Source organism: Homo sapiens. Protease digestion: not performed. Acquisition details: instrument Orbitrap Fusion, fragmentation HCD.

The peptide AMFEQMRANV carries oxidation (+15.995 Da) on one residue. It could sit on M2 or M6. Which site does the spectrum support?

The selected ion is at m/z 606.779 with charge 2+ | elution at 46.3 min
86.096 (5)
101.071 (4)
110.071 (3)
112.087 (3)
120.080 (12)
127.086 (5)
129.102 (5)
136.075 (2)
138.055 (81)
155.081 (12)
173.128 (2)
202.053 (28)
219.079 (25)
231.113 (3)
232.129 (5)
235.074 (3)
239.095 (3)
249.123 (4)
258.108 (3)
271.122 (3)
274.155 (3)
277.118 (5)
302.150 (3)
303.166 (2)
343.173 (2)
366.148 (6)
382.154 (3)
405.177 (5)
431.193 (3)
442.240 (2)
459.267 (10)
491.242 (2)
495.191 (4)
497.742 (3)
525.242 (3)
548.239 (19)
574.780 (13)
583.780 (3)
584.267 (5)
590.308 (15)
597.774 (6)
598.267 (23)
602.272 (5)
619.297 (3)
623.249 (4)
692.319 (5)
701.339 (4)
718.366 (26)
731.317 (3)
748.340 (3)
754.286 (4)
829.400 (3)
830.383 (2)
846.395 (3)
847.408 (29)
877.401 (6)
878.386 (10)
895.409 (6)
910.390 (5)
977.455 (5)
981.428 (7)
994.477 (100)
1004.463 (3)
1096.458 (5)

The observation of y6 at 718.366, y7 at 847.408 and y8 at 994.477 is consistent with M2 and inconsistent with M6. The modification lies on M2, hence AM[Oxidation]FEQMRANV.

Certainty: 99%
Assigned peaks: [(232.129, "y2"), (303.166, "y3"), (459.267, "y4"), (590.308, "y5"), (718.366, "y6"), (847.408, "y7"), (994.477, "y8"), (497.742, "y8 2+"), (219.079, "b2"), (366.148, "b3"), (495.191, "b4"), (623.249, "b5"), (754.286, "b6"), (910.390, "b7"), (981.428, "b8"), (548.239, "b9 2+"), (442.240, "y4-NH3"), (701.339, "y6-NH3"), (829.400, "y7-H2O"), (830.383, "y7-NH3"), (977.455, "y8-NH3"), (155.081, "b2-CH4SO"), (302.150, "b3-CH4SO"), (431.193, "b4-CH4SO"), (846.395, "b7-CH4SO"), (574.780, "precursor-CH4SO 2+"), (597.774, "precursor-H2O 2+"), (598.267, "precursor-NH3 2+"), (249.123, "int(FE-CO)"), (258.108, "int(EQ)"), (277.118, "int(FE)"), (405.177, "int(FEQ)"), (101.071, "imm Q"), (112.087, "imm R-NH3"), (120.080, "imm F")]